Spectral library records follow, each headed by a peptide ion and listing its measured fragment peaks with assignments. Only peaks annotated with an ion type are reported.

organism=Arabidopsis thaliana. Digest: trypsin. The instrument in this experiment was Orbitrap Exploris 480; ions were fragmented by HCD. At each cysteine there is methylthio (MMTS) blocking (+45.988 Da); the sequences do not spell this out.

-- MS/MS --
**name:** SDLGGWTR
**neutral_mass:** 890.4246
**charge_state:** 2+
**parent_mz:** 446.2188
mz, Int., annotation
143.119, 26, internal-LG-CO
158.093, 20, y1-NH3
159.092, 49, Imm-W
171.113, 29, internal-LG
175.072, 163, a2
175.120, 121, y1
201.124, 92, internal-DL-CO
203.067, 210, b2
229.119, 16, internal-DL
259.141, 57, y2-NH3
276.168, 48, y2
298.141, 15, b3-H2O
301.131, 13, internal-GGW
316.149, 11, b3
462.244, 42, y3
519.269, 223, y4
558.281, 15, y5-H2O
559.264, 24, y5-NH3
576.291, 999, y5
689.375, 374, y6
786.390, 13, y7-H2O
804.402, 55, y7
Probability correct: 99%

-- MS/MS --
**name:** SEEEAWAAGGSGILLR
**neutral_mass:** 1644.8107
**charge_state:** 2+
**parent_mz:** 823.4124
mz, Int., annotation
159.092, 109, Imm-W
175.119, 108, y1
189.088, 110, a2
199.072, 37, b2-H2O
201.088, 29, internal-EA
217.083, 237, b2
230.130, 28, internal-AW-CO
241.083, 64, internal-EE-H2O
258.125, 40, internal-AW
259.093, 117, internal-EE
288.203, 45, y2
312.119, 57, internal-EEA-H2O
328.115, 46, b3-H2O
330.130, 139, internal-EEA
346.125, 145, b3
369.158, 23, internal-EAW-H2O
370.126, 25, internal-EEE-H2O
384.262, 23, y3-NH3
387.168, 29, internal-EAW
388.137, 38, internal-EEE
401.288, 65, y3
457.158, 63, b4-H2O
475.168, 105, b4
518.211, 29, a5
528.195, 93, b5-H2O
546.205, 139, b5
571.396, 48, y5
658.428, 39, y6
704.291, 31, a6
714.274, 19, b6-H2O
715.449, 143, y7
732.279, 56, b6
772.469, 602, y8
785.314, 22, b7-H2O
803.322, 83, b7
843.506, 808, y9
896.531, 24, y10-H2O
914.544, 999, y10
1100.623, 637, y11
1171.661, 220, y12
1300.707, 68, y13
1429.745, 38, y14
Probability correct: 99%

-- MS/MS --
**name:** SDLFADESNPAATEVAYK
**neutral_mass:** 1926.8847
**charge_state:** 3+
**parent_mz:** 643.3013
mz, Int., annotation
120.081, 392, Imm-F
129.102, 103, y1-H2O
130.087, 74, y1-NH3
136.076, 127, Imm-Y
141.103, 124, internal-PA-CO
147.113, 167, y1
169.098, 126, internal-PA
175.072, 156, a2
187.072, 107, internal-AD
191.118, 60, internal-FA-CO
201.124, 66, internal-DL-CO
202.083, 60, internal-SN
203.067, 359, b2
217.083, 63, internal-ES
219.113, 63, internal-FA
229.119, 52, internal-DL
233.165, 139, internal-LF-CO
240.135, 80, internal-PAA
245.077, 153, internal-DE
261.160, 90, internal-LF
284.124, 48, internal-ATE-H2O
288.155, 51, a3
302.135, 60, internal-ATE
310.177, 234, y2
314.097, 53, internal-DES-H2O
316.116, 87, internal-ADE
316.151, 494, b3
330.165, 48, internal-TEV
332.108, 57, internal-DES
334.140, 128, internal-FAD
381.214, 226, y3
401.203, 104, internal-ATEV
435.225, 52, a4
463.220, 119, b4
470.225, 80, internal-PAATE
475.254, 474, y9++
480.282, 169, y4
534.257, 93, b5
569.294, 112, internal-PAATEV
609.325, 135, y5
649.285, 63, b6
710.373, 386, y6
763.400, 53, y7-H2O
778.326, 84, b7
781.410, 824, y7
847.348, 54, b8-H2O
852.448, 334, y8
931.490, 98, y9-H2O
949.500, 999, y9
961.391, 86, b9-H2O
979.403, 91, b9
1063.546, 72, y10
1150.575, 65, y11
Probability correct: 99%

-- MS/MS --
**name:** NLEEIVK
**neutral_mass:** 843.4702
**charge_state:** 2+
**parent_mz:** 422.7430
mz, Int., annotation
129.103, 592, y1-H2O
130.087, 390, y1-NH3
147.113, 745, y1
200.140, 999, a2
211.109, 108, b2-NH3
228.135, 117, b2
228.171, 54, y2-H2O
246.182, 396, y2
354.167, 121, internal-LEE-H2O
357.177, 44, b3
359.267, 132, y3
372.177, 267, internal-LEE
470.298, 167, y4-H2O
471.247, 48, internal-EEIV
488.309, 317, y4
599.340, 291, y5-H2O
617.352, 844, y5
730.435, 154, y6
Probability correct: 98%

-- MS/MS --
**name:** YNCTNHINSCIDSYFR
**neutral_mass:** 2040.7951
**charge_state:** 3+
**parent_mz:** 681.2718
mz, Int., annotation
136.076, 999, Imm-Y
175.120, 76, y1
261.088, 62, b2-NH3
278.115, 118, b2
305.163, 66, y2-NH3
485.250, 54, y3
502.158, 77, internal-CTNH
572.285, 289, y4
687.311, 325, y5
700.809, 67, y11++
800.393, 89, y6
882.857, 131, y14++
931.370, 84, y7-H2O
1036.435, 92, y8
1150.464, 299, y9
1263.555, 175, y10
Probability correct: 99%